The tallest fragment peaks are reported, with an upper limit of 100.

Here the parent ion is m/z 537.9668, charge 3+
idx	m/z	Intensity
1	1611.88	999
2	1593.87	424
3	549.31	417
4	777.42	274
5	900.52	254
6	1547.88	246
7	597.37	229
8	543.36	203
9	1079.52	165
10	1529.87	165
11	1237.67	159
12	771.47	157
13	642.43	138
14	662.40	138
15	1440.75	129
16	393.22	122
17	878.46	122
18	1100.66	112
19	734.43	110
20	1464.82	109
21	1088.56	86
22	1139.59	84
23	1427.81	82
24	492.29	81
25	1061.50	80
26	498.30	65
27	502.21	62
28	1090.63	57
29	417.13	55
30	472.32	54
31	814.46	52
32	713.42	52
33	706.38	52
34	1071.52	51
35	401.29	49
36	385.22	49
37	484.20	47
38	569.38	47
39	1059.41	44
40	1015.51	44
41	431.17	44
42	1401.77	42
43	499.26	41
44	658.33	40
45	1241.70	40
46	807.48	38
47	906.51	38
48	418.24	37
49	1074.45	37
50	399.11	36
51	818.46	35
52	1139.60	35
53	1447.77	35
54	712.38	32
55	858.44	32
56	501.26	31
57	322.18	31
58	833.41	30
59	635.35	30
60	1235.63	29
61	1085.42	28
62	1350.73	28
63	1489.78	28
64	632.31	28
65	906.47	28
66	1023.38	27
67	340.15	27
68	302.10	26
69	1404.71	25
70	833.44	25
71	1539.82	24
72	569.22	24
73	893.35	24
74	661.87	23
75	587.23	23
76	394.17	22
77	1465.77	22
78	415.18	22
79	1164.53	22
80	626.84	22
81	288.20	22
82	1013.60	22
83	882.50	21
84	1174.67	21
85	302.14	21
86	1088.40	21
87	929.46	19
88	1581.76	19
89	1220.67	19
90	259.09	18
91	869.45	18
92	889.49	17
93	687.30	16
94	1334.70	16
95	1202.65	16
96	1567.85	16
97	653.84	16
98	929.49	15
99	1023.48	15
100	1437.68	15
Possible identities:
1. RLDLVHTAALM(ox)LDK, probability 99%
Mods: oxidation on M11
Chemical formula: C70H122N20O21S
Calculated monoisotopic mass: 1610.8814 Da
Precursor mass error: -1.8 ppm
Bonds covered: 11 of 13
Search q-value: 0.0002
Organism: Mus musculus
Observed mass: 1610.879 Da
Stretches of unproven order: R1-D3
Fragment ions:
mz,ion
385.22,b3
418.24,b7^2+
498.30,b4
499.26,y9-H2O^2+
597.37,b5
635.35,y5
706.38,y6
713.42,y7-CH4SO
734.43,b6
777.42,y7
814.46,y8-CH4SO
818.46,b7-NH3
878.46,y8
889.49,b8-NH3
906.51,b8
1015.51,y9
1090.63,b10
1237.67,b11
1350.73,b12
1401.77,b13-CH4SO
1447.77,b13-H2O
1465.77,b13
1611.88,parent

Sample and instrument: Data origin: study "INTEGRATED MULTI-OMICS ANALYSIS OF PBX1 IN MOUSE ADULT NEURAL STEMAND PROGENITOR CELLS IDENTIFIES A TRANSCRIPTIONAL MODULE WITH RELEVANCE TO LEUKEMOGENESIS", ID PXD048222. organism=Mus musculus. The peptides come from proteins digested with trypsin. Acquisition was done on timsTOF Pro 2. Fragment peaks have been charge-reduced to 1+ wherever their charge could be determined.